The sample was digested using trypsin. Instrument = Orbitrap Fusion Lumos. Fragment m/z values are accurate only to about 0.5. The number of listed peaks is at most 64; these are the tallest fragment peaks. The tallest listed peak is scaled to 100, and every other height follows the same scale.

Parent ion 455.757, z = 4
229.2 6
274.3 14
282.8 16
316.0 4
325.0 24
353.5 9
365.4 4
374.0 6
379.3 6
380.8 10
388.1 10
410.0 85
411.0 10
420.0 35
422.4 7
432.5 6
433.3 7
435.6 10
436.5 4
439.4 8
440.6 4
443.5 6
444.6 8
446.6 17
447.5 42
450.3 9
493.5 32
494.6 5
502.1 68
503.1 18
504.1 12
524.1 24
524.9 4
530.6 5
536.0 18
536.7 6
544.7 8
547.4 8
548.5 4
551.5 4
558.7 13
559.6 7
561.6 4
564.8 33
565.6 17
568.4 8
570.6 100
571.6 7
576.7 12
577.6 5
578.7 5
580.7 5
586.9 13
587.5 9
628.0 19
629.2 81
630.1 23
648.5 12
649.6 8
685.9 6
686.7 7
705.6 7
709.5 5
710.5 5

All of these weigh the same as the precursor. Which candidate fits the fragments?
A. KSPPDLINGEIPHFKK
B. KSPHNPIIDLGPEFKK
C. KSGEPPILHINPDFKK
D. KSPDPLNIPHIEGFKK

KSPHNPIIDLGPEFKK, choice B.

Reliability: 0.99
Ions assigned:
y3+ 422.4
y5+ 648.5
y5++ 325.0
y6++ 353.5
y7++ 410.0
y9++ 524.1
y11++ 629.2
y11+++ 420.0
y12++ 685.9
y14+++ 536.0
y15+++ 564.8
b4+ 450.3
b5++ 282.8
b8++ 444.6
b9++ 502.1
b11++ 586.9